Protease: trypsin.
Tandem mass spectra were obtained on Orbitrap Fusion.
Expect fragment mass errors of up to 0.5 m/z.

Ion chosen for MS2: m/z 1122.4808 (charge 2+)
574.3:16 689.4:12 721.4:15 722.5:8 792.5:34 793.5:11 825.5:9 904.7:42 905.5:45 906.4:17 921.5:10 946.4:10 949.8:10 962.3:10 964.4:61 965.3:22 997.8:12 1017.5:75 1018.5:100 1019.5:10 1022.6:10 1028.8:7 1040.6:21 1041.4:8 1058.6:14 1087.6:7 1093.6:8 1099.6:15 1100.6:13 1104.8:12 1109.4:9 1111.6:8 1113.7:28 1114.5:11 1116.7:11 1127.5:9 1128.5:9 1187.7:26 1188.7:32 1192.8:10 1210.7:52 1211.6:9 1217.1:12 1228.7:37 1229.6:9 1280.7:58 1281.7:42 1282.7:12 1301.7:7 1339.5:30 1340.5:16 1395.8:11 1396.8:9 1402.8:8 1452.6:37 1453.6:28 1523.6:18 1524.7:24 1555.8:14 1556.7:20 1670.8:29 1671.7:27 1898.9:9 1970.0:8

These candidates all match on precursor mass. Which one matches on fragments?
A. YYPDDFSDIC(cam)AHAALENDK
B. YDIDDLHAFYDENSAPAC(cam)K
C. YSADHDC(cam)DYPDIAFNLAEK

C - YSADHDC(cam)DYPDIAFNLAEK.

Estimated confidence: 0.99
Assigned peaks: 964.4 = b8, 1280.7 = y11, 905.5 = y8, 1281.7 = y11 M+1, 904.7 = y15++, 1452.6 = b12, 792.5 = y7, 1339.5 = b11, 1670.8 = y14, 1453.6 = b12 M+1, 1113.7 = parent-H2O++, 1671.7 = y14 M+1, 965.3 = b8 M+1, 1523.6 = b13, 906.4 = y8 M+1, 1340.5 = b11 M+1, 574.3 = b5 or y5, 721.4 = y6, 1099.6 = y10-H2O, 1555.8 = y13, 997.8 = y17++, 689.4 = b6, 793.5 = y7 M+1, 1395.8 = y12, 946.4 = b8-H2O, 1396.8 = y12 M+1, 1127.5 = b9, 1109.4 = b9-H2O, 722.5 = y6 M+1